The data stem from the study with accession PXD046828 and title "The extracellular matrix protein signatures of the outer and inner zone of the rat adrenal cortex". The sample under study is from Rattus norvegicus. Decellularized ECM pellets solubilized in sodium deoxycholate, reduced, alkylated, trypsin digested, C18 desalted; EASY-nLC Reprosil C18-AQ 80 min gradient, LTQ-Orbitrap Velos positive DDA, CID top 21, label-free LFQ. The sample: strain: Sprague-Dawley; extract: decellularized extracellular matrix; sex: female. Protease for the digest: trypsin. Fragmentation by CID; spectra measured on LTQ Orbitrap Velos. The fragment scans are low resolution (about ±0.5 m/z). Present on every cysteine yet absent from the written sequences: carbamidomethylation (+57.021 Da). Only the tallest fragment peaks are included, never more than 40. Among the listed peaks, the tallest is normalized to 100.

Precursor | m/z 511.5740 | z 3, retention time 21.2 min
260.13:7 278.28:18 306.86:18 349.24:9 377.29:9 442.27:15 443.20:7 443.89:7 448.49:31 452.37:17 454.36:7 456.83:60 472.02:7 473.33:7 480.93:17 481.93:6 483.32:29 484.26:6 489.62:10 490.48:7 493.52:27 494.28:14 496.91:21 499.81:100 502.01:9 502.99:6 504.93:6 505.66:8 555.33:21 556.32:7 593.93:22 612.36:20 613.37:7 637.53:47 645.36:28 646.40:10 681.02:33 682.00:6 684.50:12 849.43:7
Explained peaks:
637.53,y13++
681.02,y14++
593.93,y12++ or b13-H2O++
496.91,y10++
555.33,y5
612.36,y6
306.86,y6++
278.28,y5++
480.93,b11-H2O++
452.37,b10-H2O++
442.27,y4
489.62,b11++
377.29,y11+++
505.66,prec-H2O+++
454.36,y14+++
556.32,y5 isotope
613.37,y6 isotope
473.33,y15+++
260.13,b3
Sequence: DGSSGHP(ox)GPIGP(ox)P(ox)GPR
How sure: low, 60%
Other contenders: DGSSGHP(ox)GPIGPP(ox)GP(ox)R (very low, 5%)
Localization is not certain.
Measured neutral mass: 1531.700 Da